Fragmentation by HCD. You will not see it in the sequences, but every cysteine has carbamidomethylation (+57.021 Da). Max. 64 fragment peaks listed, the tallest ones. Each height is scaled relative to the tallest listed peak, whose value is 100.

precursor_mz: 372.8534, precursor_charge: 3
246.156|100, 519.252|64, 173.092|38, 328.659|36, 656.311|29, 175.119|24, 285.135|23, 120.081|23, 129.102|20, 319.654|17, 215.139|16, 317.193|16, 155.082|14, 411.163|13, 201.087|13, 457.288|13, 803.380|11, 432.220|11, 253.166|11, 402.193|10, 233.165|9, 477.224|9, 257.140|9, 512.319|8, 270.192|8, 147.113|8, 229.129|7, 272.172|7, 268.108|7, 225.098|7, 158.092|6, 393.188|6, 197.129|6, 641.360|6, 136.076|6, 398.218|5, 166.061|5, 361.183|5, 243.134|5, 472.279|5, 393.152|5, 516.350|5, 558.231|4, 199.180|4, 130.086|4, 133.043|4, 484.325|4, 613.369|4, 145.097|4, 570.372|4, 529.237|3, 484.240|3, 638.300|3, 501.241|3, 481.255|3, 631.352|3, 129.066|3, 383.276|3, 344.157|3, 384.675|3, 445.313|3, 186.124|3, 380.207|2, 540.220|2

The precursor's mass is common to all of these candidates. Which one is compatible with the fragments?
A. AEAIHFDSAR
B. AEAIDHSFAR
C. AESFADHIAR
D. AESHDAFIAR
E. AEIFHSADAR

Choice E, AEIFHSADAR.

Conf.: very strong, 99%
Labelled peaks: 175.119 [y1], 246.156 [y2], 361.183 [y3], 432.220 [y4], 519.252 [y5], 656.311 [y6], 328.659 [y6^2+], 803.380 [y7], 402.193 [y7^2+], 201.087 [b2], 158.092 [y1-NH3], 229.129 [y2-NH3], 344.157 [y3-NH3], 501.241 [y5-H2O], 638.300 [y6-H2O], 319.654 [y6-H2O^2+], 393.188 [y7-H2O^2+], 173.092 [a2], 215.139 [int EI-CO], 225.098 [int HS], 243.134 [int EI], 257.140 [int FH-CO], 285.135 [int FH], 398.218 [int IFH], 411.163 [int HSAD], 120.081 [F immonium]
Likely co-fragmented peptide: LRIEECAAR (3+, m/z 373.20): 270.192 [b2], 317.193 [y3], 383.276 [b3], 477.224 [y4], 512.319 [b4], 641.360 [b5]